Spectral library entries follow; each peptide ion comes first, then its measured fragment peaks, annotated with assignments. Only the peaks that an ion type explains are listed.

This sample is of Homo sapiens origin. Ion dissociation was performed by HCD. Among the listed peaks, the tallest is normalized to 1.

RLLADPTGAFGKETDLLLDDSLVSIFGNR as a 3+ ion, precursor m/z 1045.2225
346.183(0.077) "y3"
493.251(0.185) "y4"
569.339(1.000) "b5"
678.867(0.195) "b13^2"
693.366(0.340) "y6"
729.381(0.180) "b14^2"
786.905(0.232) "b15^2"
792.434(0.265) "y7"
843.442(0.093) "b16^2"
895.489(0.270) "b9"
899.987(0.263) "b17^2"
905.514(0.293) "y8"
956.529(0.094) "b18^2"
992.548(0.255) "y9"
1014.050(0.088) "b19^2"
1039.535(0.174) "prec-NH3^3"
1042.564(0.490) "b10"
1063.035(0.153) "b20-NH3^2"
1071.555(0.231) "b20^2"
1099.598(0.165) "b11"
1107.585(0.274) "y10"
1222.600(0.685) "y11"
1274.652(0.153) "y24-NH3^2"
1283.166(0.093) "y24^2"
1335.693(0.715) "y12"
1448.797(0.291) "y13"
1561.855(0.246) "y14"
1676.876(0.146) "y15"
1777.904(0.171) "y16"
1906.991(0.090) "y17"
Match confidence: almost certain, 99%

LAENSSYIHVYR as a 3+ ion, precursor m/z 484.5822
110.072(0.089) "Imm-H"
136.076(0.179) "Imm-Y"
157.134(0.759) "a2"
173.093(0.202) "internal AE-CO"
175.120(0.222) "y1"
185.129(0.520) "b2"
201.088(0.168) "internal AE"
202.084(0.085) "internal NS"
226.083(0.166) "internal EN-H2O"
237.135(0.047) "internal HV"
244.093(0.129) "internal EN"
287.660(0.168) "y4^2"
315.130(0.030) "internal AEN"
338.183(0.340) "y2"
344.201(0.071) "y5^2"
425.733(0.074) "y6^2"
437.252(0.448) "y3"
469.249(0.115) "y7^2"
512.765(0.177) "y8^2"
557.285(0.051) "y4-NH3"
569.787(0.194) "y9^2"
574.311(1.000) "y4"
625.304(0.292) "y10-H2O^2"
625.803(0.292) "y10-H2O^2 13C"
660.820(0.031) "y11-H2O^2"
661.319(0.074) "y11-NH3^2"
669.829(0.223) "y11^2"
687.396(0.598) "y5"
850.458(0.408) "y6"
937.495(0.385) "y7"
1024.526(0.310) "y8"
1138.567(0.172) "y9"
Match confidence: almost certain, 99%

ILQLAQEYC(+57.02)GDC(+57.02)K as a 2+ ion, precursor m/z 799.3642
129.102(0.550) "y1-H2O"
136.076(0.115) "Imm-Y"
147.112(0.348) "y1"
199.180(0.614) "a2"
227.174(0.360) "b2"
307.142(0.510) "y2"
313.187(0.114) "internal QLA"
355.234(0.864) "b3"
426.269(0.109) "internal LQLA"
479.189(0.298) "y4"
639.220(0.298) "y5"
677.282(0.390) "y11-H2O^2"
802.286(0.726) "y6"
913.309(0.103) "y7-H2O"
931.323(0.465) "y7"
1042.367(0.397) "y8-NH3"
1059.387(0.545) "y8"
1130.431(1.000) "y9"
1243.493(0.615) "y10"
Match confidence: highly likely, 90%